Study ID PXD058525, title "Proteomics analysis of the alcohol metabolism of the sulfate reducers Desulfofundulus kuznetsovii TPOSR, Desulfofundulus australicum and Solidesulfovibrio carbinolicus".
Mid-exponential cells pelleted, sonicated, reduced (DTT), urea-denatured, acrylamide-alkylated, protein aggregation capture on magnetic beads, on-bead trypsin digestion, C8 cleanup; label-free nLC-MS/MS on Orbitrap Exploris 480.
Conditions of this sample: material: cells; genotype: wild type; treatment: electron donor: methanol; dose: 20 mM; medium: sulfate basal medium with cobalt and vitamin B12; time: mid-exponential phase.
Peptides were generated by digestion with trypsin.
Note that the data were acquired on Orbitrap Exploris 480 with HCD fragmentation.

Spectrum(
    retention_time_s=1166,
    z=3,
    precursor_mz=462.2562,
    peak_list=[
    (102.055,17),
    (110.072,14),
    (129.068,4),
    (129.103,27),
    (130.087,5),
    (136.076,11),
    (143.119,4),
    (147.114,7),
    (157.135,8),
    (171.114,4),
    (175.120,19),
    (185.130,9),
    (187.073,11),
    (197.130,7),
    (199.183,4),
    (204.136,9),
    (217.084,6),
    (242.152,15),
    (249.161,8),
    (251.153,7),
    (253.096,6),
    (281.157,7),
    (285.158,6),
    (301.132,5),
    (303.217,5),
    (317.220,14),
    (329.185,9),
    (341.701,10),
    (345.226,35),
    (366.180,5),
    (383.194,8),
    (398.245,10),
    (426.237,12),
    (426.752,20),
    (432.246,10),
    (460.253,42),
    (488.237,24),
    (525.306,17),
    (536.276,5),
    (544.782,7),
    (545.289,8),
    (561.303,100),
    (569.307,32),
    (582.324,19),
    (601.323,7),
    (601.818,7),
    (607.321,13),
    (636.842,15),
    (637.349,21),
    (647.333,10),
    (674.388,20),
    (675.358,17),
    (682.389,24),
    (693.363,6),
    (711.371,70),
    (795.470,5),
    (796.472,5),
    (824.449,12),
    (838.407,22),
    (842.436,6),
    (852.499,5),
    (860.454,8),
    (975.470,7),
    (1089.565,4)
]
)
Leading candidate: KAEPVGEITDAVR
Certainty: almost certain, 99%
PTMs: none
Bonds covered: 9 of 12
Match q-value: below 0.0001
Precursor neutral mass: 1383.747 Da
Order not fixed by the main ion series: K1-E3, A11-V12
Annotation: 175.120 is y1, 345.226 is y3, 460.253 is y4, 561.303 is y5, 281.157 is y5++, 674.388 is y6, 860.454 is y8, 329.185 is b3, 426.237 is b4, 525.306 is b5, 582.324 is b6, 711.371 is b7, 824.449 is b8, 842.436 is y8-H2O, 693.363 is b7-H2O, 398.245 is a4, 143.119 is internal AV-CO, 171.114 is internal AV, 187.073 is internal GE, 197.130 is internal PV, 217.084 is internal TD, 383.194 is internal EPVG, 102.055 is E immonium
Likely co-fragmented peptide: AGLLHDIGK [z=2] - 129.068 is b2, 147.114 is y1, 204.136 is y2, 242.152 is b3, 317.220 is y3, 432.246 is y4, 569.307 is y5, 607.321 is b6, 682.389 is y6, 852.499 is y8